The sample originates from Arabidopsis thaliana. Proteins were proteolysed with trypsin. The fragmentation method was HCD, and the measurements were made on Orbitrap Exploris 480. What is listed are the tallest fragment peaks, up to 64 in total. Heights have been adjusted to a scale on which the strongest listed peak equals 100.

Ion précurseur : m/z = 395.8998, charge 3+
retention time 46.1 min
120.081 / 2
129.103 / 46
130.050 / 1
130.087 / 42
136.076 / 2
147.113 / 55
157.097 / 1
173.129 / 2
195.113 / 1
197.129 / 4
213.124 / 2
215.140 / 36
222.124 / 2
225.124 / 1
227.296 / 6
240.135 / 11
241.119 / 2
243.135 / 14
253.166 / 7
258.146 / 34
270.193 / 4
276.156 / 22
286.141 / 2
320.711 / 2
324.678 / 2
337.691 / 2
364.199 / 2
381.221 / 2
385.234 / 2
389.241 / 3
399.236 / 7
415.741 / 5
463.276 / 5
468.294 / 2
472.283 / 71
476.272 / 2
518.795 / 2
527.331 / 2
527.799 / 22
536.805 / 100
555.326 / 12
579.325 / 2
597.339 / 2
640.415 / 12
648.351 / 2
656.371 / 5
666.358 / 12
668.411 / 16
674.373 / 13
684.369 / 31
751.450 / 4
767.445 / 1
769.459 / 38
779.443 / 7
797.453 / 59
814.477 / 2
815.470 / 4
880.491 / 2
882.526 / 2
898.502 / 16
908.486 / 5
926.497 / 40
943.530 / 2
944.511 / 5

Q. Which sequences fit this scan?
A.
1. IELRPTSIEK: 0.99

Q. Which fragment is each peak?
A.
| m/z | ion |
|---|---|
| 536.805 | y9(2+) |
| 472.283 | y8(2+) |
| 797.453 | b7 |
| 147.113 | y1 |
| 129.103 | y1-H2O |
| 130.087 | y1-NH3 |
| 769.459 | a7 |
| 215.140 | a2 |
| 258.146 | y2-H2O |
| 276.156 | y2 |
| 527.799 | y9-H2O(2+) |
| 243.135 | b2 |
| 674.373 | y6 |
| 779.443 | b7-H2O |
| 399.236 | int(ELR) |
| 415.741 | y7(2+) |
| 463.276 | y8-H2O(2+) |
| 270.193 | int(LR) |
| 389.241 | y3 |
| 337.691 | y6(2+) |
| 476.272 | y4 |
| 468.294 | int(LRPT) |
| 286.141 | int(PTS) |
| 225.124 | b2-H2O |

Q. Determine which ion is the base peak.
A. Peak at m/z 536.805, assigned y9(2+): the last 9 residues (ELRPTSIEK), charge 2+.

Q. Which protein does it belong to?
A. Mannose-1-phosphate guanylyltransferase 1 (CYT1, O22287), residues 187 to 196 (other genes whose proteins hold it: 2).

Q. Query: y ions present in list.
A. y1, y2, y3, y4, y6, y7, y8 and y9.

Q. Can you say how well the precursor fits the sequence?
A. Expected m/z 395.8994; deviation +0.9 ppm.